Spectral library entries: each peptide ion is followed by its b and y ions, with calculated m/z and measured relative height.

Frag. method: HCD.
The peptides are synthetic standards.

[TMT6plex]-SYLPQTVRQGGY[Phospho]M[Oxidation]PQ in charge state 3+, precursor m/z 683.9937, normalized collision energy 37
147.076; 24.0 y1
244.129; 87.0 y2
317.202; 8.0 b1
391.165; 2.0 y3
480.266; 21.0 b2
587.843; 7.0 b8^2+
593.350; 39.0 b3
651.872; 11.0 b9^2+
680.383; 4.0 b10^2+
708.893; 31.0 b11^2+
818.461; 7.0 b5
830.408; 100.0 b12^2+
903.926; 18.0 b13^2+
919.509; 3.0 b6
1018.577; 4.0 b7

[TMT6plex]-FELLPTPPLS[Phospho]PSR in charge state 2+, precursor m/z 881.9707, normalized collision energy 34
175.119; 12.0 y1
262.151; 1.0 y2
359.204; 76.0 y3
377.239; 17.0 b1
506.281; 36.0 b2
526.202; 3.0 y4
619.365; 55.0 b3
732.449; 100.0 b4
829.502; 4.0 b5
930.550; 28.0 b6
1031.492; 11.0 y9
1144.576; 2.0 y10
1237.739; 2.0 b9
1257.660; 1.0 y11

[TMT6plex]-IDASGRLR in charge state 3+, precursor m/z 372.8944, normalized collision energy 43
175.119; 100.0 y1
251.166; 3.0 y4^2+
288.203; 15.0 y2
294.682; 4.0 y5^2+
330.201; 25.0 y6^2+
343.254; 25.0 b1
387.714; 5.0 y7^2+
415.240; 1.0 b6^2+
458.281; 67.0 b2
501.326; 6.0 y4
529.318; 10.0 b3
588.358; 4.0 y5
659.395; 4.0 y6
774.422; 2.0 y7

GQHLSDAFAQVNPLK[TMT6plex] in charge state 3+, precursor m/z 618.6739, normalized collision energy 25
293.710; 40.0 y3^2+
323.146; 2.0 b3
350.731; 15.0 y4^2+
376.276; 18.0 y1
400.266; 1.0 y5^2+
428.701; 7.0 b8^2+
436.230; 3.0 b4
464.220; 19.0 b9^2+
464.295; 1.0 y6^2+
489.360; 11.0 y2
523.262; 2.0 b5
528.249; 24.0 b10^2+
577.783; 11.0 b11^2+
586.413; 100.0 y3
634.805; 3.0 b12^2+
638.289; 3.0 b6
700.456; 52.0 y4
709.326; 9.0 b7
799.524; 10.0 y5
856.395; 20.0 b8
927.432; 18.0 b9
1055.490; 26.0 b10
1154.559; 9.0 b11
1268.602; 6.0 b12

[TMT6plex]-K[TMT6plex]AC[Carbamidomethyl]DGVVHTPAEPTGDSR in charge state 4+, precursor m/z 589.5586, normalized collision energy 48
175.119; 28.0 y1
262.151; 92.0 y2
294.218; 3.0 b1^2+
316.654; 1.0 y6^2+
329.736; 4.0 b2^2+
377.178; 2.0 y3
409.752; 8.0 b3^2+
434.199; 6.0 y4
442.585; 2.0 b8^3+
467.265; 75.0 b4^2+
495.776; 100.0 b5^2+
535.247; 7.0 y5
545.310; 70.0 b6^2+
587.428; 7.0 b1
594.844; 27.0 b7^2+
632.300; 38.0 y6
658.465; 2.0 b2
663.374; 1.0 b8^2+
761.342; 4.0 y7
832.380; 10.0 y8
929.432; 13.0 y9
933.523; 9.0 b4
990.544; 11.0 b5
1089.613; 8.0 b6
1188.681; 3.0 b7

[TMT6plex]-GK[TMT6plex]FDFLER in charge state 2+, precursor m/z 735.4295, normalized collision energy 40
175.119; 89.0 y1
287.192; 6.0 b1
304.162; 7.0 y2
417.246; 5.0 y3
453.776; 71.0 b4^2+
527.310; 18.0 b5^2+
564.314; 100.0 y4
583.852; 10.0 b6^2+
644.450; 8.0 b2
648.374; 13.0 b7^2+
679.341; 5.0 y5
791.518; 5.0 b3
826.409; 4.0 y6
906.545; 49.0 b4
1053.613; 9.0 b5
1166.697; 6.0 b6

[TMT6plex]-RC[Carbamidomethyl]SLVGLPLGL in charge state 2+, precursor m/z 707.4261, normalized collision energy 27
132.102; 1.0 y1
189.123; 4.0 y2
302.207; 3.0 y3
386.271; 2.0 b1
399.260; 100.0 y4
423.247; 5.0 b5^2+
451.758; 5.0 b6^2+
508.300; 50.0 b7^2+
512.344; 3.0 y5
556.826; 36.0 b8^2+
569.366; 2.0 y6
613.368; 84.0 b9^2+
641.879; 47.0 b10^2+
668.434; 3.0 y7
746.418; 6.0 b4
845.486; 10.0 b5
902.508; 4.0 b6
1015.592; 54.0 b7

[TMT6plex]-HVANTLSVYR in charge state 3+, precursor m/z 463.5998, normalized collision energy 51
175.119; 28.0 y1
184.118; 8.0 b1^2+
233.652; 4.0 b2^2+
269.171; 2.0 b3^2+
338.182; 8.0 y2
367.229; 100.0 b1
437.251; 3.0 y3
466.298; 19.0 b2
524.283; 12.0 y4
537.335; 7.0 b3
637.367; 2.0 y5
651.378; 4.0 b4

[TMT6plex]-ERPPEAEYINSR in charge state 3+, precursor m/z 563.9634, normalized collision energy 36
175.119; 48.0 y1
258.161; 23.0 b2^2+
262.151; 12.0 y2
306.687; 2.0 b3^2+
326.674; 3.0 y5^2+
355.213; 3.0 b4^2+
359.213; 9.0 b1
376.194; 26.0 y3
391.196; 2.0 y6^2+
419.735; 38.0 b5^2+
455.253; 10.0 b6^2+
489.278; 34.0 y4
515.314; 11.0 b2
519.775; 75.0 b7^2+
539.762; 9.0 y9^2+
588.288; 33.0 y10^2+
601.306; 100.0 b8^2+
652.341; 63.0 y5
657.848; 54.0 b9^2+
666.339; 17.0 y11^2+
714.870; 53.0 b10^2+
758.386; 25.0 b11^2+
781.384; 43.0 y6
838.462; 3.0 b5
852.421; 67.0 y7
909.499; 2.0 b6
981.464; 15.0 y8
1038.542; 10.0 b7
1078.516; 17.0 y9
1175.569; 32.0 y10
1201.605; 14.0 b8
1314.689; 3.0 b9